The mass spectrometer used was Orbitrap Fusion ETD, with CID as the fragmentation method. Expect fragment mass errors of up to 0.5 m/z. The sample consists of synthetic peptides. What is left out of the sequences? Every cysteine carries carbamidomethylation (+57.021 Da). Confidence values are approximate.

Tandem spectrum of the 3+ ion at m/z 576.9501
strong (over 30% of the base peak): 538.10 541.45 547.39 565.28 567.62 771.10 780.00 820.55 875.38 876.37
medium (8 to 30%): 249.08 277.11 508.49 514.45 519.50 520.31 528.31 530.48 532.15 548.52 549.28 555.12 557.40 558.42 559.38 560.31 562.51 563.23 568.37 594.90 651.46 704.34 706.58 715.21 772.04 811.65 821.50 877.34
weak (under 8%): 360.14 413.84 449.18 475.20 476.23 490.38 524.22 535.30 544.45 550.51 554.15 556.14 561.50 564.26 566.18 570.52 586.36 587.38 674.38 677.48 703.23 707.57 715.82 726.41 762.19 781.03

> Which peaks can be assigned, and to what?
587.38 y5, 674.38 y6 +S, 530.48 y9^2 +RDN, 594.90 y10^2 +E, 651.46 y11^2 +I, 715.21 y12^2 +Q, 780.00 y13^2 +E, 541.45 b5, 413.84 b7^2 +ER, 528.31 b9^2 +DN, 771.10 b13^2, 820.55 b14^2 +V, 547.39 b14^3, 524.22 b5-NH3, 519.50 b9-H2O^2, 514.45 b13^3 or y13-H2O^3

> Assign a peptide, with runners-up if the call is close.
GLEQIERDNSFHNVA (near certain)